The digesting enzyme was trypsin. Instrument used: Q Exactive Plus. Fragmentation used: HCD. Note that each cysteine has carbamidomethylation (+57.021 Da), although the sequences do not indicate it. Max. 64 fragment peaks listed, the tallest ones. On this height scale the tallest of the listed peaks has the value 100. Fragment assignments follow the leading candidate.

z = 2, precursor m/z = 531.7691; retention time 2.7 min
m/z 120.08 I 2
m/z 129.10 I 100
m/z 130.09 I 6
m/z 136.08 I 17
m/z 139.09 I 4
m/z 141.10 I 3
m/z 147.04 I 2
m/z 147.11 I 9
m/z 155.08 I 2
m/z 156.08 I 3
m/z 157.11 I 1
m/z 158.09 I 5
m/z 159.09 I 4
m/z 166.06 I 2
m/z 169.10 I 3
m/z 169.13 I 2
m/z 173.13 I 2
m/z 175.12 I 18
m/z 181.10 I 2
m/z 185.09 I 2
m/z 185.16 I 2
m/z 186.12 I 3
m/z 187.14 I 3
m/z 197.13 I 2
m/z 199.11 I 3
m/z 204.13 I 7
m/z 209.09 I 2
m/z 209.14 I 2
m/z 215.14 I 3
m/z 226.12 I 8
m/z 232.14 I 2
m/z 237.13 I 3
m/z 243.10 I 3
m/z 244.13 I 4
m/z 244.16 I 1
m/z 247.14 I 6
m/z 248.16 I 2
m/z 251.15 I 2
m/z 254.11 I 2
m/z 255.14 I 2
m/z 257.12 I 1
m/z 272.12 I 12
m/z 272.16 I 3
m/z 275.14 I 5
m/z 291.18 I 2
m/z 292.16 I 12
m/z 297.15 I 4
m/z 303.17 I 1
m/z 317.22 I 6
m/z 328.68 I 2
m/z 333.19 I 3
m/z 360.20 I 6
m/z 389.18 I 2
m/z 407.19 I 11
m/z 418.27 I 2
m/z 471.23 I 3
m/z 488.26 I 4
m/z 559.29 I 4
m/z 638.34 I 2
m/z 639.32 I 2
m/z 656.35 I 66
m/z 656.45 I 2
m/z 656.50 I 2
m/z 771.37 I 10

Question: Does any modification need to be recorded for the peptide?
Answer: Negative.

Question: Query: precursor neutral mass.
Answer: 1061.524 Da, where the mass equals 2 times (m/z − 1.00728).

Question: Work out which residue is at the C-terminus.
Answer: Arginine, written R.

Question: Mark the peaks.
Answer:
| m/z | ion |
|---|---|
| 656.35 | y7 |
| 175.12 | y1 |
| 136.08 | immonium Y |
| 292.16 | b2 |
| 407.19 | b3 |
| 771.37 | y8 |
| 360.20 | y4 |
| 275.14 | b2-NH3 |
| 158.09 | y1-NH3 |
| 297.15 | internal PAQ |
| 559.29 | y6 |
| 244.13 | internal KD |
| 488.26 | y5 |
| 169.10 | internal PA |
| 141.10 | internal PA-CO |
| 471.23 | y5-NH3 |
| 639.32 | y7-NH3 |
| 328.68 | y7++ |
| 389.18 | b3-H2O |
| 232.14 | y2 |
| 157.11 | y1-H2O |
| 257.12 | internal AQG |
| 303.17 | y3 |

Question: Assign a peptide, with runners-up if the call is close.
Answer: YKDPAQGAGR
Match confidence: firm, 99%

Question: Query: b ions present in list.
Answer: b2 and b3.

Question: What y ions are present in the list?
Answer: y1, y2, y3, y4, y5, y6, y7 and y8.

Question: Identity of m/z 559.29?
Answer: m/z: 559.29 | Ion: y6 | Description: the last 6 residues (AQGAGR), charge 1+

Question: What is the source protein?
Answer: Hydroxylamine oxidoreductase (AAW31_01285, A0A0F7KIN0, Nitrosomonas communis), residues 68 to 77 (shared; other genes: 3).